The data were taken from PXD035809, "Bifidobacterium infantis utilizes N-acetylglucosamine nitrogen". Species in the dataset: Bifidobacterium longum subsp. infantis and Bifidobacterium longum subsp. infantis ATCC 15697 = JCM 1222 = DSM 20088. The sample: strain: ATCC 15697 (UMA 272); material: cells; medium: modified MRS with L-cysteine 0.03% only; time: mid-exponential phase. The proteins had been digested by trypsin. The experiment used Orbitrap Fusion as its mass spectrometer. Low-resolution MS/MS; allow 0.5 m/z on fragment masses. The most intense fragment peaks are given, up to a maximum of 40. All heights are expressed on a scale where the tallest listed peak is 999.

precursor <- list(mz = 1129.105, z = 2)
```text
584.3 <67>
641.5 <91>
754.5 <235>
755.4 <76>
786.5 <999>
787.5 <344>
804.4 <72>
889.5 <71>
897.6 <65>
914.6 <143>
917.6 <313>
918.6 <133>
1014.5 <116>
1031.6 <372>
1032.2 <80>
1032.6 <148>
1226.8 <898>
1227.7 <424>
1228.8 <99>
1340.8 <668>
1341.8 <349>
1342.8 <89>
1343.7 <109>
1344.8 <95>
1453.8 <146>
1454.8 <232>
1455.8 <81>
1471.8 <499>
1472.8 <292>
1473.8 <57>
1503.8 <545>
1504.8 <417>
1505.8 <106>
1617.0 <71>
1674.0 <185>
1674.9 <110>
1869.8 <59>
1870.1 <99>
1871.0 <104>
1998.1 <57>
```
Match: VIEEIGIYNPNTQPSTIQIK - 90%
Molecular formula: C101H165N25O33
Calculated monoisotopic mass: 2256.2002 Da
Intensity explained: 92%
Bonds covered: 9 of 19
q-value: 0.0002
Organism: Bifidobacterium longum
Stretches of unproven order: V1-I5, P10-T12, P14-I17, I19-K20
Fragment ions: 584.3 [b5] | 641.5 [b6] | 754.5 [b7] | 755.4 [b7 isotope] | 786.5 [y7] | 787.5 [y7 isotope] | 889.5 [a8] | 897.6 [y8-NH3] | 914.6 [y8] | 917.6 [b8] | 918.6 [b8 isotope] | 1014.5 [b9-NH3] | 1031.6 [b9] | 1226.8 [y11] | 1227.7 [y11 isotope] | 1340.8 [y12] | 1341.8 [y12 isotope] | 1343.7 [b12] | 1344.8 [b12 isotope] | 1453.8 [b13-H2O] | 1454.8 [b13-NH3] | 1455.8 [b13-NH3 isotope] | 1471.8 [b13] | 1472.8 [b13 isotope] | 1503.8 [y13] | 1504.8 [y13 isotope] | 1617.0 [y14] | 1674.0 [y15] | 1674.9 [y15 isotope] | 1870.1 [b17] | 1871.0 [b17 isotope] | 1998.1 [b18]